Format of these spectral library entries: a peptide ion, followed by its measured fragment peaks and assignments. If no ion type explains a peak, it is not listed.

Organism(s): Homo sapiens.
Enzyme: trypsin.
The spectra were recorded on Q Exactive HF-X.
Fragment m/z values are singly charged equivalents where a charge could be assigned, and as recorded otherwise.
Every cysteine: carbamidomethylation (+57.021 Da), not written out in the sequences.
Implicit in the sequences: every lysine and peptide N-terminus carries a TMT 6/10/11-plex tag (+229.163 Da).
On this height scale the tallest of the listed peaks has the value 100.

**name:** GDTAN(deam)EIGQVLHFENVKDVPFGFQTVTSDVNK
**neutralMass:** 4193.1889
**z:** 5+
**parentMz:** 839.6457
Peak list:
(101.071,6%) "Imm-Q"
(102.055,3%) "Imm-E"
(110.071,10%) "Imm-H"
(120.081,16%) "Imm-F"
(173.128,4%) "internal TV-CO"
(201.123,4%) "internal TV"
(230.170,19%) "intact tag"
(302.150,6%) "internal PFG"
(304.114,3%) "internal TSD"
(376.276,18%) "y_1"
(473.292,3%) "y_2-NH3"
(490.319,41%) "y_2"
(574.303,5%) "b_4"
(577.277,5%) "internal PFGFQ"
(589.387,16%) "y_3"
(689.332,9%) "b_5"
(704.414,13%) "y_4"
(791.448,17%) "y_5"
(818.373,12%) "b_6"
(892.494,24%) "y_6"
(931.457,7%) "b_7"
(1116.538,6%) "b_9"
(1215.608,10%) "b_10"
(1328.685,6%) "b_11"
(1437.754,3%) "a_12"
(1465.748,11%) "b_12"
(1741.858,6%) "b_14"
(1855.903,3%) "b_15"
(1954.967,3%) "b_16"
(2427.257,62%) "b_18"
(2498.326,7%) "a_19"
(2508.312,5%) "b_19-H2O"
(2526.324,100%) "b_19"
(2770.445,13%) "b_21"
(2827.466,33%) "b_22"
(2946.545,8%) "a_23"
(2974.534,16%) "b_23"
(3102.590,14%) "b_24"
(3185.629,16%) "b_25-H2O"
$$$$
Match confidence: firm, 99%